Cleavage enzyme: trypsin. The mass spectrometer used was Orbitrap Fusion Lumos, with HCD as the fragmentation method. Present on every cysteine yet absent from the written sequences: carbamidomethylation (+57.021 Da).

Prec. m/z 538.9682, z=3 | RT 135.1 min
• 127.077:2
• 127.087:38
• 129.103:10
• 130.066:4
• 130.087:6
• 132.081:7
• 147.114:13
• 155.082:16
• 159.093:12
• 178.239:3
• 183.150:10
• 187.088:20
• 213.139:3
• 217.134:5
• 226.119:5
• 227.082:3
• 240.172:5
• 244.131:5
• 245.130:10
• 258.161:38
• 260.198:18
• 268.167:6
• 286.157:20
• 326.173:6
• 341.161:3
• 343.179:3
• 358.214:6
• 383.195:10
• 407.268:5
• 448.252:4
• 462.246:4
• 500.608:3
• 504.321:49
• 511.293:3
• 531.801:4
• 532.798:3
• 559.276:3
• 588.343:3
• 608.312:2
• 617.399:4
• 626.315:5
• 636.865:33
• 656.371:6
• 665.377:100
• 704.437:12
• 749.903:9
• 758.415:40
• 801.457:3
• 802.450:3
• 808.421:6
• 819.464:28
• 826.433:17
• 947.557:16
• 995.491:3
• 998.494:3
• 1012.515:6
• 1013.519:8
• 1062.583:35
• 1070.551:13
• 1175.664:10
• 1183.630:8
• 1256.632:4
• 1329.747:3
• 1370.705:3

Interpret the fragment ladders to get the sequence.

From precursor m/z 538.9682 and charge 3+, the neutral mass comes to 1613.883 Da.

y series, read from the C-terminus, starting from water plus a proton (19.018):
y1 147.114: +128.096 = K
y2 260.198: +113.084 = L/I
y3 407.268: +147.070 = F
y4 504.321: +97.053 = P
y5 617.399: +113.078 = L/I
y6 704.437: +87.038 = S
y7 819.464: +115.027 = D
y8 947.557: +128.093 = K
y9 1062.583: +115.026 = D
y10 1175.664: +113.081 = L/I
y12 1329.747: +154.083 = a gap that fits G + P (order open)
MH+ - last y ion: 285.14 = a gap that fits E + R, or V + W (order open)

b series read N-terminus first; origin at a proton (1.007):
b2 286.157: +285.150 = a gap that fits E + R, or V + W (order open)
b3 343.179: +57.022 = G
b 998.494: +655.315 = a gap of unknown composition

Between the cleavages of b 343.179 and y 1175.664, by the precursor mass: 97.05 = P

Result: {285.150}GPLDKDSLPFLK, incomplete where a mass is shown. I and L are not distinguished.

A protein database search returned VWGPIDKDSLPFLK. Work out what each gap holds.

The gap of 285.150 is VW, calculated 285.148.
The peptide's calculated mass is 1613.882 Da.

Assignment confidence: 0.99
Peak labels:
m/z 665.377: y12^2
m/z 504.321: y4
m/z 758.415: y13^2
m/z 127.087: int(GP-28)
m/z 258.161: a2
m/z 1062.583: y9
m/z 636.865: y11^2
m/z 819.464: y7
m/z 286.157: b2
m/z 260.198: y2
m/z 155.082: int(GP)
m/z 947.557: y8
m/z 147.114: y1
m/z 704.437: y6
m/z 159.093: imm(W)
m/z 129.103: y1-18
m/z 245.130: int(PF)
m/z 383.195: int(GPID)
m/z 1175.664: y10
m/z 749.903: y13-17^2
m/z 358.214: int(LPF)
m/z 656.371: y12-18^2
m/z 268.167: int(GPI)
m/z 130.087: y1-17
m/z 326.173: int(PID)
m/z 217.134: int(PF-28)
m/z 407.268: y3
m/z 244.131: int(DK)
m/z 617.399: y5
m/z 531.801: y9^2
m/z 801.457: y7-18
m/z 341.161: int(WGP)
m/z 343.179: b3
m/z 998.494: b9
m/z 588.343: y10^2
m/z 1329.747: y12